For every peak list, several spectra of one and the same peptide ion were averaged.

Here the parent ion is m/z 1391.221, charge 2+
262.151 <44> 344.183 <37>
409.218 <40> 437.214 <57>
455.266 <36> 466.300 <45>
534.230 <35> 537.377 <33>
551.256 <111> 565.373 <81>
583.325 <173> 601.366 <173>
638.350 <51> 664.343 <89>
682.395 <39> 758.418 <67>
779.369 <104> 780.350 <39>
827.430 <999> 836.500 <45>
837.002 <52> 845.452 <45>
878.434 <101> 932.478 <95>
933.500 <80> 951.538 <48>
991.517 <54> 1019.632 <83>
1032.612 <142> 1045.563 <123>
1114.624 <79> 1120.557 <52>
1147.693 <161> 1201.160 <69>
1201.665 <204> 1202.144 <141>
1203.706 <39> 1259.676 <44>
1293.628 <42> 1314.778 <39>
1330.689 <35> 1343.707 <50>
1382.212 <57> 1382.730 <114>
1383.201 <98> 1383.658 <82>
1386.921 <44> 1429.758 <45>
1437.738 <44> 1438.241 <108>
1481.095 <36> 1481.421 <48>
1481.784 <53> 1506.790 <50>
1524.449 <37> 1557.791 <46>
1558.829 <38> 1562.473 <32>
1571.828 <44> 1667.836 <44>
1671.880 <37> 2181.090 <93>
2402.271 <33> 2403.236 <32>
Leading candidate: PMLSPQAELELLETDERLDALLER
Confidence in the match: tentative
Peak assignments: y5 = 601.366 | y9 = 1114.624 | y11 = 1330.689 | b15 = 1667.836 | b19 = 2181.090 | prec-18^2 = 1382.212 | prec-17^2 = 1382.730

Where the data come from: The sample material stems from Escherichia coli. Ion dissociation was performed by HCD.